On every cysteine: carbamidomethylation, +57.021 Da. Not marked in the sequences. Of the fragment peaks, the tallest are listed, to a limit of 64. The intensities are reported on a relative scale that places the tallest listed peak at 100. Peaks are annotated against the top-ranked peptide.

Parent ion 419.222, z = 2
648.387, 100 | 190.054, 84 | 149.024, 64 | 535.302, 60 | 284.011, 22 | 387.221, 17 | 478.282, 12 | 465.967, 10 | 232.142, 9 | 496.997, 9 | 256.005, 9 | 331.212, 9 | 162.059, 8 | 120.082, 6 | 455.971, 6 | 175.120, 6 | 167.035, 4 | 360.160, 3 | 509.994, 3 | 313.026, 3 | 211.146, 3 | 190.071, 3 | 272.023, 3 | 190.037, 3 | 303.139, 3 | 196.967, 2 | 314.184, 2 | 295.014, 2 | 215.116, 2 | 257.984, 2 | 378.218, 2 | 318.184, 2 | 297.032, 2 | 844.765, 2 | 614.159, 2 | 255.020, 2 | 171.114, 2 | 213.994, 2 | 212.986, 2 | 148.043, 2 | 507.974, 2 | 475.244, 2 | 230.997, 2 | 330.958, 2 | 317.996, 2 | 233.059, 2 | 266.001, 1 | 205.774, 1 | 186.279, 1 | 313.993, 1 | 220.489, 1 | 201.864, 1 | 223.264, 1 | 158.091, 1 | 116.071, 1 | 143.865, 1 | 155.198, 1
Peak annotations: 648.387 (y6), 190.054 (b1), 535.302 (y5), 387.221 (parent-64(2+)), 478.282 (y4), 232.142 (y2), 331.212 (y3), 162.059 (a1), 120.082 (F immonium), 175.120 (y1), 360.160 (b3), 303.139 (b2), 314.184 (y3-17), 215.116 (y2-17), 318.184 (int(LGF)), 171.114 (int(LG)), 158.091 (y1-17)
Candidates: {"[Acetyl]-M[Oxidation]LGFVGR": "99%"}
Modified residues: acetylation on the N-terminus and oxidation on M1
Chemical formula: C37H60N10O10S
Share of listed intensity explained: 64%
Cleavages seen: 6 of 6
Stretches of unproven order: none

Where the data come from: Organism(s): Homo sapiens. Digested with trypsin. MS/MS fragmentation: HCD.